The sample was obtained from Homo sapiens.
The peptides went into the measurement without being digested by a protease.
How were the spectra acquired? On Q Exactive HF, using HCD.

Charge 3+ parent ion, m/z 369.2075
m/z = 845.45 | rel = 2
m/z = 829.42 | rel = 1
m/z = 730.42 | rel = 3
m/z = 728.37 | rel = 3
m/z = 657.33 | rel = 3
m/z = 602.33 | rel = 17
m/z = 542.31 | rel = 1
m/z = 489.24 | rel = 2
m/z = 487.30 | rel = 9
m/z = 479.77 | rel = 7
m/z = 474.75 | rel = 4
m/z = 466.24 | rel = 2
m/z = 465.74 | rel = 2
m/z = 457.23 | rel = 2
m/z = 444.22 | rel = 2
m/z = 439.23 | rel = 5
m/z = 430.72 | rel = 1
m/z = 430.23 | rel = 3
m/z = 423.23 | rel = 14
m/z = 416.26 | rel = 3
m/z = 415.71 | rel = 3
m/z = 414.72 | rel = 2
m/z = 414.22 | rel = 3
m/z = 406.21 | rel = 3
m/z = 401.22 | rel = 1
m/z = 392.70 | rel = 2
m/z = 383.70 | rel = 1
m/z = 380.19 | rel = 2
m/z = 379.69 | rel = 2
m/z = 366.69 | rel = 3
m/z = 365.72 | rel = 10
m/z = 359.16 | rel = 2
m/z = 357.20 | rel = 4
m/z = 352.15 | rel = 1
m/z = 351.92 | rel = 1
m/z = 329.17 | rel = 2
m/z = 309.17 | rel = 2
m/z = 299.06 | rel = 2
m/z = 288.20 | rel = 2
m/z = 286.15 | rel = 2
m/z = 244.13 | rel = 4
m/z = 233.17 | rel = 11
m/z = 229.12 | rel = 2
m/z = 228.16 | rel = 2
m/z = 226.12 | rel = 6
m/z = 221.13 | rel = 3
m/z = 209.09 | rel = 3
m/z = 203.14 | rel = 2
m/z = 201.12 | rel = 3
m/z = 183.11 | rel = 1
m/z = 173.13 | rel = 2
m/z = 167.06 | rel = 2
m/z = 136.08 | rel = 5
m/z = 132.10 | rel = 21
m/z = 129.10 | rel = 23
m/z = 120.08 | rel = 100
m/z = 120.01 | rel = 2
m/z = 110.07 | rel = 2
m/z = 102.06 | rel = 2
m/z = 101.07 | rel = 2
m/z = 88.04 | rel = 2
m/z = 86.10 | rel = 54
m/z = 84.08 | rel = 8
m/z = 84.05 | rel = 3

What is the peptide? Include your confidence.
FLDKDAQRL, confident

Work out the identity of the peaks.
84.05 = immonium Q-NH3 | 84.08 = immonium K-NH3 | 86.10 = immonium L/I | 88.04 = immonium D | 101.07 = immonium Q | 120.08 = immonium F | 132.10 = y1 | 201.12 = int(LD-CO) | 229.12 = int(LD) | 233.17 = a2 | 244.13 = b4-NH3(2+) | 288.20 = y2 | 357.20 = y6-NH3(2+) | 359.16 = int(DKD) | 365.72 = y6(2+) | 414.22 = y7-H2O(2+) | 414.72 = y7-NH3(2+) | 416.26 = y3 | 423.23 = y7(2+) | 479.77 = y8(2+) | 487.30 = y4 | 602.33 = y5 | 730.42 = y6 | 845.45 = y7

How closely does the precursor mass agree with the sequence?
The deviation from the calculated m/z of 369.2049 is +7.1 ppm.